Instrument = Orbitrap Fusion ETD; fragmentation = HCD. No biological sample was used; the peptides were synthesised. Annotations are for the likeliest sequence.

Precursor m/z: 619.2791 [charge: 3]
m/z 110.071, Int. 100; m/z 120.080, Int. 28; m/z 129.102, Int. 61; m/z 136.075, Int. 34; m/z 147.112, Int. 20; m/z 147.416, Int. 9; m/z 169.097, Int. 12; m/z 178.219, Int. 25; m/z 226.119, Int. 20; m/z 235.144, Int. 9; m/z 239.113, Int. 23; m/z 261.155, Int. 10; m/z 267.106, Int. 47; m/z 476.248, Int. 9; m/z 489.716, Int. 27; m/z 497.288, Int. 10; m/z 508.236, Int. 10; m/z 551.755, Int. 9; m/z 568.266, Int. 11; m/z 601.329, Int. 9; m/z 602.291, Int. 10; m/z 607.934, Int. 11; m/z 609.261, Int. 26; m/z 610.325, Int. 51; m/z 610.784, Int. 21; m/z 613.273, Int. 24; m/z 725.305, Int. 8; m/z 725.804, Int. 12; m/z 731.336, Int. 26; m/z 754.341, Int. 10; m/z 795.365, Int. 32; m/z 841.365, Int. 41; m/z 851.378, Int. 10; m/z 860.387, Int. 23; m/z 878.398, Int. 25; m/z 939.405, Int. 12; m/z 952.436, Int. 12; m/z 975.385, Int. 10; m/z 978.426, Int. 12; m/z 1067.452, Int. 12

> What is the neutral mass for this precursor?
(m/z − 1.00728) × 3 = 1854.815 Da.

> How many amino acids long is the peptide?
15 residues long.

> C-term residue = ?
That is lysine (K).

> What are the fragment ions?
y1 +K (147.11), y2 +N (261.16), y4 +SQ (476.25), y6 +DY (754.34), y7 +S (841.37), y8 +H (978.43), y8^2+ (489.72), y13^2+ (795.37), b2 +HE (267.11), b5 +TSL (568.27), b6 +Y (731.34), b7 +F (878.40), b8^2+ +H (508.24), b9^2+ +S (551.76), b10^2+ +D (609.26), y1-18 (129.10), y14-17^2+ (851.38), b7-18 (860.39), b12-18^2+ (725.31), a2 (239.11), precursor-18^3+ (613.27), imm(H) (110.07), imm(F) (120.08), imm(Y) (136.08), b12-18^2+ isotope (725.80)

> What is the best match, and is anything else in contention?
HETSLYFHSDYSQNK - 0.99